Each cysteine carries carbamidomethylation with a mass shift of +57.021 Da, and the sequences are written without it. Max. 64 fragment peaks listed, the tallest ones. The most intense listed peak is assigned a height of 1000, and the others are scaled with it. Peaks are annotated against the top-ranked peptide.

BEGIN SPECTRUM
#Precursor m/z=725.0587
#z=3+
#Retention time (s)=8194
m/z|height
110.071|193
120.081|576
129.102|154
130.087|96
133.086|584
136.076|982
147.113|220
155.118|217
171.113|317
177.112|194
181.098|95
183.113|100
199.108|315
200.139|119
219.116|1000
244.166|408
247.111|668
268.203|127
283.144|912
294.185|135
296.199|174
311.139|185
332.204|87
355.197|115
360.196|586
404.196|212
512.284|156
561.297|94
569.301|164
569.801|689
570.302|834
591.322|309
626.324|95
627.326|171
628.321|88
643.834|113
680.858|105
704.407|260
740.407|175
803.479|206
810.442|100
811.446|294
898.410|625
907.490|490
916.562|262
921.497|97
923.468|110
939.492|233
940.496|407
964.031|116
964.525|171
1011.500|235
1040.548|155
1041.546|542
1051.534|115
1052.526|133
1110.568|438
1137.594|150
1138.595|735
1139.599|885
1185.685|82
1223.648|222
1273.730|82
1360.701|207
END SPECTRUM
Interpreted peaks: 110.071: imm H, 120.081: imm F, 129.102: y1-H2O, 130.087: y1-NH3, 136.076: imm Y, 147.113: y1, 183.113: b2-CH4SO, 219.116: a2, 244.166: y2, 247.111: b2, 296.199: b3-CH4SO, 332.204: a3, 355.197: int. PSIG, 360.196: b3, 404.196: y3, 591.322: int. PSIGVH, 680.858: y11(2+), 898.410: y7, 907.490: y16(2+), 964.031: y17(2+), 964.525: y17(2+)+i, 1011.500: y8, 1110.568: y9, 1223.648: y10, 1360.701: y11
Candidate peptides:
1. M(+15.99)VIPSIGVHIVLPSFYCPK (99%)
Modifications: oxidation on M1
Precursor mass error: +3.1 ppm
Intensity explained: 44%
Source protein: Glycerol-3-phosphate dehydrogenase, mitochondrial (GUT2, P32191)
Location: 326-344
Observed mass: 2172.154 Da
Order taken from the database: M1-V2, P4-V8, P13-Y16

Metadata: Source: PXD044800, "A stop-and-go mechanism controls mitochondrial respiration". The origin of the sample is Saccharomyces cerevisiae. Experimental condition: material: mitochondria. Enzyme used for proteolysis: trypsin. Measured on Orbitrap Exploris 480.